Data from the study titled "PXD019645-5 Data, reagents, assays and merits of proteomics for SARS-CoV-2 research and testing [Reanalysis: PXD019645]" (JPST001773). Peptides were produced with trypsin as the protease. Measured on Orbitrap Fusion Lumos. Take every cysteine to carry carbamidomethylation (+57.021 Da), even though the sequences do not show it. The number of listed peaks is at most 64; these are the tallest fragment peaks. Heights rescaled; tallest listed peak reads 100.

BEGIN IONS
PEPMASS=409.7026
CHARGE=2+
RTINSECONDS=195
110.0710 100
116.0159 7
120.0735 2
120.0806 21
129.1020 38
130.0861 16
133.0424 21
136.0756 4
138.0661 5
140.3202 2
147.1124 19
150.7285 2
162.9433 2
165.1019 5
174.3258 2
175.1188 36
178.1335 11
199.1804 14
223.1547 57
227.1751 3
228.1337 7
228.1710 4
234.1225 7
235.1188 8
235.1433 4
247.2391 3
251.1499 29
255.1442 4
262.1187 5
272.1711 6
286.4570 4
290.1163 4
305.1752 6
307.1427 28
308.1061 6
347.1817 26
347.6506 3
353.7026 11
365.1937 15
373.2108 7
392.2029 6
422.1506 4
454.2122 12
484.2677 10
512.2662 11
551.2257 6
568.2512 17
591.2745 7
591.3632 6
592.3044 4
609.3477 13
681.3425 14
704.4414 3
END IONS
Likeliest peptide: GIGHFCK (prob. 90%)
PTMs: only the fixed ones | Molecular formula: C36H55N11O9S | Monoisotopic mass: 817.3905 Da | Precursor mass error: +0.2 ppm | Matched intensity: 50% | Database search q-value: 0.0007 | Stretches of unproven order: G1-G3
Marked peaks: imm. H = 110.0710, imm. F = 120.0806, y1-H2O+ = 129.1020, y1-NH3+ = 130.0861, imm. C(cam) = 133.0424, y1+ = 147.1124, b3+ = 228.1337, y2-NH3+ = 290.1163, y2+ = 307.1427, b4-H2O+ = 347.1817, b4+ = 365.1937, y3+ = 454.2122, a5+ = 484.2677, b5+ = 512.2662, y4+ = 591.2745